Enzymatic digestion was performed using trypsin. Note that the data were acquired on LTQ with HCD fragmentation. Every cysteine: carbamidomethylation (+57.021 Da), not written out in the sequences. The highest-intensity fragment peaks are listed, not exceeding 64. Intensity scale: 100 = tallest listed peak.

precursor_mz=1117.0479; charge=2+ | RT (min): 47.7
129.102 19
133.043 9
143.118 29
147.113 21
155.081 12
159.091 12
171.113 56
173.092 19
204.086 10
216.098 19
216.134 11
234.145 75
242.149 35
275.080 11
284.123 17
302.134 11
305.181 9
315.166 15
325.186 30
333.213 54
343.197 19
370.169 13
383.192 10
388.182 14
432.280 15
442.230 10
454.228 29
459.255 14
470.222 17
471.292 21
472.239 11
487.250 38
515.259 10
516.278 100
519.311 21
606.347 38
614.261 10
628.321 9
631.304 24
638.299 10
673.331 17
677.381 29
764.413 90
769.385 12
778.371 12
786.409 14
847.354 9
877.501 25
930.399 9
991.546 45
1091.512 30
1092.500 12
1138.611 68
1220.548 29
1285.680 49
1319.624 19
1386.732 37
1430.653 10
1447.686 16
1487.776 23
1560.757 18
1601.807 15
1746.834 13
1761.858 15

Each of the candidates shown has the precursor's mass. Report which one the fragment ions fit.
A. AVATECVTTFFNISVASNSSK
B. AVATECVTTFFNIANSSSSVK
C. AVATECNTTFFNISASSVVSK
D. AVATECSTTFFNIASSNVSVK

Which one? C, AVATECNTTFFNISASSVVSK.

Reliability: 99%
Peak assignments: y8 at 764.413; y2 at 234.145; y11 at 1138.611; b2 at 171.113; y3 at 333.213; y12 at 1285.680; y10 at 991.546; y6 at 606.347; y13 at 1386.732; b3 at 242.149; b4-H2O at 325.186; a2 at 143.118; y7 at 677.381; b5-H2O at 454.228; y9 at 877.501; y14 at 1487.776; y5 at 519.311; y1 at 147.113; y1-H2O at 129.102; internal AT at 173.092; internal NT at 216.098; b4 at 343.197; internal ATE-H2O at 284.123; y16 at 1761.858; y15 at 1601.807; y4 at 432.280; internal NIS at 315.166; internal AT-H2O at 155.081; internal CN at 275.080; y2-H2O at 216.134; b5 at 472.239; internal ATE at 302.134; b6-H2O at 614.261; b8 at 847.354; b9-H2O at 930.399; imm(C(cam)) at 133.043